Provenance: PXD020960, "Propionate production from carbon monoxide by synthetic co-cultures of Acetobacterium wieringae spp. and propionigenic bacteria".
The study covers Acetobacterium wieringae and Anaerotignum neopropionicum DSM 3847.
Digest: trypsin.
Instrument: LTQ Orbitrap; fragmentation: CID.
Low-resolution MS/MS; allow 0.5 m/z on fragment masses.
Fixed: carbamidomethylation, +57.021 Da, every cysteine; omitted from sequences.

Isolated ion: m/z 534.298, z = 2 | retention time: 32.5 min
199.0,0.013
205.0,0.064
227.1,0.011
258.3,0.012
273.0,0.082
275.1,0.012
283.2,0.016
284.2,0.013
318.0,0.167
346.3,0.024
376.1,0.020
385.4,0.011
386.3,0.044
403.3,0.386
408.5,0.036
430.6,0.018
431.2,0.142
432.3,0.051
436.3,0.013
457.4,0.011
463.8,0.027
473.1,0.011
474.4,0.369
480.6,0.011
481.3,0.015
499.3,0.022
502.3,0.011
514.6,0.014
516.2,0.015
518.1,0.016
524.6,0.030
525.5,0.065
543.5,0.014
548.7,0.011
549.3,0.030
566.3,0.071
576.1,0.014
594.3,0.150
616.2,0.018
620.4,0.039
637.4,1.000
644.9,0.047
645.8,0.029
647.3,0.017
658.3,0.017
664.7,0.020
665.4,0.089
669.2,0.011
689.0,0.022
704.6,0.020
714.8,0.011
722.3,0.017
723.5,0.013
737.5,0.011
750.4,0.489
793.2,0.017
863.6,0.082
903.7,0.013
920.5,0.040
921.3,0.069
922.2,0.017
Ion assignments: 346.3: y3+, 403.3: y4+, 474.4: y5+, 637.4: y6+, 750.4: y7+, 863.6: y8+, 920.5: y9+, 205.0: b2+, 431.2: b4+, 594.3: b5+, 665.4: b6+, 386.3: y4-NH3+, 620.4: y6-NH3+, 566.3: a5+, 525.5: precursor-H2O++
Candidate sequences:
#1 FGLLYAGAQK, probability 0.50
#2 FGLIYAGAQK, probability 0.50
Mass alone cannot separate the I and L versions.